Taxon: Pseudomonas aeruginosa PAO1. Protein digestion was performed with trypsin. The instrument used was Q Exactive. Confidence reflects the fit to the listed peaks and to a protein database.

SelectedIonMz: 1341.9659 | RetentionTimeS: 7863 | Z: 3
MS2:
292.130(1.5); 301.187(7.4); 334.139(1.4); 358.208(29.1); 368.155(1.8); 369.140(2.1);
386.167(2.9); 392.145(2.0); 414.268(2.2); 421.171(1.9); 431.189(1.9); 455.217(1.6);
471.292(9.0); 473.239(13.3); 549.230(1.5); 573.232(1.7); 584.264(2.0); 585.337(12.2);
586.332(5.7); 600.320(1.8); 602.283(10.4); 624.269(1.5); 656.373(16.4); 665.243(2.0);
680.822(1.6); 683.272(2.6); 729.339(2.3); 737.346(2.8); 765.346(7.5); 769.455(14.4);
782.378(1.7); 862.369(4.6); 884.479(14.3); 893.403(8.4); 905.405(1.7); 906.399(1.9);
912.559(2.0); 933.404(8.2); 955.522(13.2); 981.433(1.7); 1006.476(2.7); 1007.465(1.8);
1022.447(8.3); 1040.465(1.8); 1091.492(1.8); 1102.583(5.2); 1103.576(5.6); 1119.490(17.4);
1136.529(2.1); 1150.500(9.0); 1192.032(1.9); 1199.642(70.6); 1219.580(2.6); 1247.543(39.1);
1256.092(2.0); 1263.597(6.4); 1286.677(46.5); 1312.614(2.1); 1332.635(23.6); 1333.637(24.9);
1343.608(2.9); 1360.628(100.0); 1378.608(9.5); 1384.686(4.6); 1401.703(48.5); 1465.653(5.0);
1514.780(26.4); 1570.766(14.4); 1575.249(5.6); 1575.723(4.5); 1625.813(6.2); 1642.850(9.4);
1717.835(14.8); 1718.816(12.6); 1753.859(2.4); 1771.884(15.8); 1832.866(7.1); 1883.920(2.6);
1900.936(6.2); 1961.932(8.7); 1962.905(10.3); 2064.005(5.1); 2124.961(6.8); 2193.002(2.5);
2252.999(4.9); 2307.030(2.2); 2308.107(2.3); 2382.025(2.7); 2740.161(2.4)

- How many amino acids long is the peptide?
  Peptide length = 36 residues.

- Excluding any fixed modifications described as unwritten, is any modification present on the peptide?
  The answer is no.

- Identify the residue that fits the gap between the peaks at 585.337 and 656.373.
  The gap amounts to 71.036; the matching residue is alanine (A) at residue mass 71.037.

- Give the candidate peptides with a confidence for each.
  AGEFADDRAWQLPLFDEYQEQLDSPFADIANIGGPK
Match confidence: 0.90

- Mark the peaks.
  292.130 = int YQ; 301.187 = y3; 334.139 = int GEF; 358.208 = y4; 368.155 = int QEQ-H2O; 386.167 = int QEQ; 392.145 = int FDE; 421.171 = int EYQ; 471.292 = y5; 473.239 = int PLFD; 549.230 = int YQEQ; 573.232 = b6-H2O; 585.337 = y6; 600.320 = y12++; 602.283 = int PLFDE; 624.269 = b11++; 656.373 = y7; 680.822 = b12++; 729.339 = b13++; 765.346 = int PLFDEY; 769.455 = y8; 862.369 = b8; 884.479 = y9; 905.405 = a9; 933.404 = b9; 955.522 = y10; 1091.492 = a10; 1102.583 = y11; 1119.490 = b10; 1199.642 = y12; 1247.543 = b11; 1286.677 = y13; 1332.635 = y24++; 1343.608 = b12-NH3; 1360.628 = b12; 1384.686 = y14-NH3; 1401.703 = y14; 1514.780 = y15; 1570.766 = b14; 1625.813 = y16-NH3; 1642.850 = y16; 1717.835 = b15; 1753.859 = y17-H2O; 1771.884 = y17; 1832.866 = b16; 1883.920 = y33++; 1961.932 = b17; 2124.961 = b18; 2252.999 = b19

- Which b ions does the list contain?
  b8, b9, b10, b11, b12, b13, b14, b15, b16, b17, b18 and b19.